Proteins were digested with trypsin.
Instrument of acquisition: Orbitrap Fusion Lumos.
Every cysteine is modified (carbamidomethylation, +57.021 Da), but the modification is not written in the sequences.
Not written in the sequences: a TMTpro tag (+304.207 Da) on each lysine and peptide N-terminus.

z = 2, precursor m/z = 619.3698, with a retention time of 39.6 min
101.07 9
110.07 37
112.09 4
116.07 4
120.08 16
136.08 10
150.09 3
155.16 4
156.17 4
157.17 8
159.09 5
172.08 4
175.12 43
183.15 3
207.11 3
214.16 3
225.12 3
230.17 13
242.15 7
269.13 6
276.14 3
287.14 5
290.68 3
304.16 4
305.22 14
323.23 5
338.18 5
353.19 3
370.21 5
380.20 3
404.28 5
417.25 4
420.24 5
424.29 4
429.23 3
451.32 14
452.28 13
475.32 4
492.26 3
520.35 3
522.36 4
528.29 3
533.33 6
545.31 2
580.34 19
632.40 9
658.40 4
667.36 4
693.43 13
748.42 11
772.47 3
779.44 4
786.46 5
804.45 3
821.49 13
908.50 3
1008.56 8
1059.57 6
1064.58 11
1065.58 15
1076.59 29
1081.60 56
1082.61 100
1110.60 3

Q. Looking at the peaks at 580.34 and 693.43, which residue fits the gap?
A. The peaks are 113.09 apart, matching leucine or isoleucine (L/I) with residue mass 113.08.

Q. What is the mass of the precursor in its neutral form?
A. Neutral mass = 2 × (m/z − 1.00728) = 1236.725 Da.

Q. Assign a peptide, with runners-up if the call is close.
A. FQLQIER 0.99

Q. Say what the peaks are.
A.
ion	m/z
y1	175.12
b2	580.34
imm. F	120.08
tag ion	305.22
b3	693.43
b4	821.49
b1	452.28
imm. Q	101.07
y2-NH3	287.14
y6	786.46
internal QLQ	370.21
y5	658.40
a1	424.29
y3	417.25
imm. R-NH3	112.09
y2	304.16
b4-NH3	804.45
y4-NH3	528.29
y4	545.31

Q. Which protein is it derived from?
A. Mitochondrial thiamine pyrophosphate carrier (Slc25a19, Q9DAM5), residues 43 to 49.

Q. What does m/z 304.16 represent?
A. m/z 304.16 is labelled y2, which refers to the last 2 residues (ER), charge 1+.